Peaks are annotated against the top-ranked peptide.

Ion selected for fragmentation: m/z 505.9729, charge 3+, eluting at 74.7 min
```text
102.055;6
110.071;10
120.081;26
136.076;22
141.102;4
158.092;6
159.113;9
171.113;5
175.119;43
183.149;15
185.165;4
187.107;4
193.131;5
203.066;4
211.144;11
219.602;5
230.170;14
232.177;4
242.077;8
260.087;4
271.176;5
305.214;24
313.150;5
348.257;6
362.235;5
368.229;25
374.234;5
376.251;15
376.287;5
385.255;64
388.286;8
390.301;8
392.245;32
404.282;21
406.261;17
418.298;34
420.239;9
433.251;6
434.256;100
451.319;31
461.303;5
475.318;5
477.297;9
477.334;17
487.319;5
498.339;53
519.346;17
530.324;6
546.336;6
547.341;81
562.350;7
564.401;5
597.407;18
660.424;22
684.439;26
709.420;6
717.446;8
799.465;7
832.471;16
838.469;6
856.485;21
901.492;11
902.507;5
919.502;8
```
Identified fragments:
* 175.119 = y1+ +R
* 385.255 = y3+ +PL
* 193.131 = y3++
* 498.339 = y4+ +I
* 597.407 = y5+ +V
* 684.439 = y6+ +S
* 799.465 = y7+ +D
* 856.485 = y8+ +G
* 434.256 = b1+ +[TMTpro]-E
* 547.341 = b2+ +I
* 660.424 = b3+ +L
* 717.446 = b4+ +G
* 832.471 = b5+ +D
* 919.502 = b6+ +S
* 158.092 = y1-NH3+
* 271.176 = y2-NH3+
* 368.229 = y3-NH3+
* 838.469 = y8-H2O+
* 901.492 = b6-H2O+
* 406.261 = a1+
* 519.346 = a2+
* 159.113 = SV-CO internal
* 171.113 = LG internal
* 183.149 = IP-CO internal
* 187.107 = SV internal
* 203.066 = DS internal
* 211.144 = IP internal
* 242.077 = GDS-H2O internal
* 260.087 = GDS internal
* 102.055 = imm(E)
* 305.214 = cleaved tag
Rank 1: [TMTpro]-EILGDSVIPLR
ID confidence: near certain, 99%
Modified residues: a TMTpro tag on the N-terminus
Chemical formula: C62[13C]7H119N15[15N]2O20
Intensity explained: 65%
Bond coverage: 9 of 10
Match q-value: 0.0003
Neutral mass: 1514.897 Da
Stretches of unproven order: P9-L10

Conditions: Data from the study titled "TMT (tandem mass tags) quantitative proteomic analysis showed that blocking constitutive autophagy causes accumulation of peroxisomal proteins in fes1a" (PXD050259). Sample organism: Arabidopsis thaliana. Conditions of this sample: material: seedlings; medium: MS solid medium. Digestion enzyme: trypsin. MS instrument: Q Exactive HF | fragmentation: HCD.